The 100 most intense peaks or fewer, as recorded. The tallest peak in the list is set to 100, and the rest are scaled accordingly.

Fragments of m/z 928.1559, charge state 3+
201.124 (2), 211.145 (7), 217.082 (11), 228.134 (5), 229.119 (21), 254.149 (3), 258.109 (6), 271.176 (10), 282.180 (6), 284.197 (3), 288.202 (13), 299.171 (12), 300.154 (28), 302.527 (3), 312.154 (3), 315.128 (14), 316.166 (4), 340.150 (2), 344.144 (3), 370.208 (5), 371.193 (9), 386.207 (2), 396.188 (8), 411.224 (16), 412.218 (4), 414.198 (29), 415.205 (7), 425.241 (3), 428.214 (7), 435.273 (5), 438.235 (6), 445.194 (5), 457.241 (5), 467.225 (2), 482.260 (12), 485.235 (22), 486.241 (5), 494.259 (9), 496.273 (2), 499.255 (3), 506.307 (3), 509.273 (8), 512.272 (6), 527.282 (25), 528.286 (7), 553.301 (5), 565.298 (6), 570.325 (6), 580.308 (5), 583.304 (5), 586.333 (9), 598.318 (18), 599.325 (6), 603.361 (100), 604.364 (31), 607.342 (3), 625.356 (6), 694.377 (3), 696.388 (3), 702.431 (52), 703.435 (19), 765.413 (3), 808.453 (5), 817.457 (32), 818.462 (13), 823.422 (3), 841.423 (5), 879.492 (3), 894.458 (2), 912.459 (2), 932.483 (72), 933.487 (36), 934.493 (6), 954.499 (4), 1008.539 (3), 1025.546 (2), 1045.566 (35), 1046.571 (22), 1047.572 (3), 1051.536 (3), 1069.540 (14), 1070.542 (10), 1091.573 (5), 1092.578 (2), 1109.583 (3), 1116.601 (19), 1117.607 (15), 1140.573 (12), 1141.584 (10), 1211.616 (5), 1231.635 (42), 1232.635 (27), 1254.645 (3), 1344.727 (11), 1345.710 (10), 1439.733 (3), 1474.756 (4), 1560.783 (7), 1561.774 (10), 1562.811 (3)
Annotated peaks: 288.202 y2+, 435.273 y3+, 506.307 y4+, 603.361 y5+, 702.431 y6+, 817.457 y7+, 932.483 y8+, 1045.566 y9+, 1116.601 y10+, 1231.635 y11+, 1344.727 y12+, 1560.783 y14+, 229.119 b2+, 300.154 b3+, 371.193 b4+, 428.214 b5+, 527.282 b6+, 598.318 b7+, 808.453 b9+, 879.492 b10+, 1008.539 b11+, 1109.583 b12+, 271.176 y2-NH3+, 586.333 y5-NH3+, 509.273 b6-H2O+, 580.308 b7-H2O+, 1091.573 b12-H2O+, 201.124 a2+, 570.325 a7+, 211.145 PL internal, 217.082 SE internal, 228.134 AGV internal, 258.109 DAA internal, 282.180 APL internal, 299.171 AAGV internal, 312.154 DVP internal, 315.128 DAAG internal, 316.166 PAF internal, 344.144 IDD internal, 411.224 PLAE internal, 445.194 SEID internal, 512.272 PLAET internal, 625.356 PLAETL internal, 528.286 b6+ iso1, 599.325 b7+ iso1, 604.364 y5+ iso1, 703.435 y6+ iso1, 818.462 y7+ iso1, 933.487 y8+ iso1, 934.493 y8+ iso2, 1046.571 y9+ iso1, 1047.572 y9+ iso2, 1092.578 b12-H2O+ iso1, 1117.607 y10+ iso1, 1232.635 y11+ iso1, 1561.774 y14+ iso1
Potential peptides: {"IDAAGVAPLAETLSEIDAIDDVPAFLR": "confident, 99%"}
Modifications: none; Formula: C124H200N30O42; Bonds covered: 22 of 26; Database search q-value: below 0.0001; Order not shown by the fragments: I1-D2, P8-L9, S14-E15, L26-R27

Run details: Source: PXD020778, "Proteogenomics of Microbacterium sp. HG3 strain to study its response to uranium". The origin of the sample is Microbacterium sp. Sample details: strain: HG3. Protease used: trypsin. For these measurements the instrument was Q Exactive HF.